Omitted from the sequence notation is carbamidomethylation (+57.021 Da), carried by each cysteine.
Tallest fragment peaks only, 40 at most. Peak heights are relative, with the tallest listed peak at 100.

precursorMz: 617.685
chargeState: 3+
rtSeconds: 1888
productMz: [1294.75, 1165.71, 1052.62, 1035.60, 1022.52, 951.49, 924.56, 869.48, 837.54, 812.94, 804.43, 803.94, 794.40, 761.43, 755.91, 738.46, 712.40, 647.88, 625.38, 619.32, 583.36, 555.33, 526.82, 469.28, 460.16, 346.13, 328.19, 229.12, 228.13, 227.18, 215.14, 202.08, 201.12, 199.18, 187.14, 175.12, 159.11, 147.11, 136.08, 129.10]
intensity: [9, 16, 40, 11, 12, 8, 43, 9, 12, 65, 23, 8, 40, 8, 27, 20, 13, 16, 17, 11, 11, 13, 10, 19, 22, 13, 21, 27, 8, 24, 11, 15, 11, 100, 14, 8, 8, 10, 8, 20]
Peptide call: LINSEEIQSVIRPAGPK (prob. 99%)
Chemical formula: C81H139N23O26
Intensity explained: 69%
Measured neutral mass: 1850.033 Da
Order not fixed by the main ion series: S9-V10, P13-P16
Annotated peaks:
- y1, 147.11
- y5, 469.28
- y6, 625.38
- y7, 738.46
- y9, 924.56
- y10, 1052.62
- y10(2+), 526.82
- y11, 1165.71
- y11(2+), 583.36
- y12, 1294.75
- y12(2+), 647.88
- y13(2+), 712.40
- y14(2+), 755.91
- y15(2+), 812.94
- y16(2+), 869.48
- b2, 227.18
- y1-18, 129.10
- y10-17, 1035.60
- a2, 199.18
- int NS, 202.08
- int IN, 228.13
- int SEE, 346.13
- int NSEE, 460.16

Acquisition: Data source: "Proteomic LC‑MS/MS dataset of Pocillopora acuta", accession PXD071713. The sample was taken from Pocillopora acuta. Conditions of this sample: material: whole larvae (pool of 10); time: planula larva. The peptides come from proteins digested with trypsin. Spectra were recorded on Q Exactive HF using HCD fragmentation.